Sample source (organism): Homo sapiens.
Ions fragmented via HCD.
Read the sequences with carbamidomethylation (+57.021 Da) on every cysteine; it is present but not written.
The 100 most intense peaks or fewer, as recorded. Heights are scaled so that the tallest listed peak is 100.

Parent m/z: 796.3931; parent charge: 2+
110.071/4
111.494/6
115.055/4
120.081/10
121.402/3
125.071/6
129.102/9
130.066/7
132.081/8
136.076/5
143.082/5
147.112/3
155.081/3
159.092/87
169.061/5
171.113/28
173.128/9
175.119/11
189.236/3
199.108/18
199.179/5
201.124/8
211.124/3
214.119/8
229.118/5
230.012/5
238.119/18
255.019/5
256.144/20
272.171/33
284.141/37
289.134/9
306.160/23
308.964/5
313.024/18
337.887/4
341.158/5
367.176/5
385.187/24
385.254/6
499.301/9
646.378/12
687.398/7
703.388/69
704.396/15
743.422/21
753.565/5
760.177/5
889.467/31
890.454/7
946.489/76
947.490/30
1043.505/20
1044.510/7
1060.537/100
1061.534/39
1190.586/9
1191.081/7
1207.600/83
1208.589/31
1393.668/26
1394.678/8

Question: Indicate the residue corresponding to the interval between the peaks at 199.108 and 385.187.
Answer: Observed difference: 186.079. Matching residue: tryptophan (W). Residue mass: 186.079.

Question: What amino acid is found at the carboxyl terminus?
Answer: R, that is, arginine.

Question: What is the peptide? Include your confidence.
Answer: TPWFNGWGFNLPR, confident, 99%

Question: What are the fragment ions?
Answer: immonium F 120.081; immonium W 159.092; a2 171.113; y1 175.119; b2 199.108; PW-28 internal 256.144; y2 272.171; PW internal 284.141; b3-18 367.176; b3 385.187; y3 385.254; y4 499.301; y6 703.388; y6 iso1 704.396; y7 889.467; y8 946.489; y8 iso1 947.490; y9-17 1043.505; y9-17 iso1 1044.510; y9 1060.537; y9 iso1 1061.534; y10 1207.600; y11 1393.668; y11 iso1 1394.678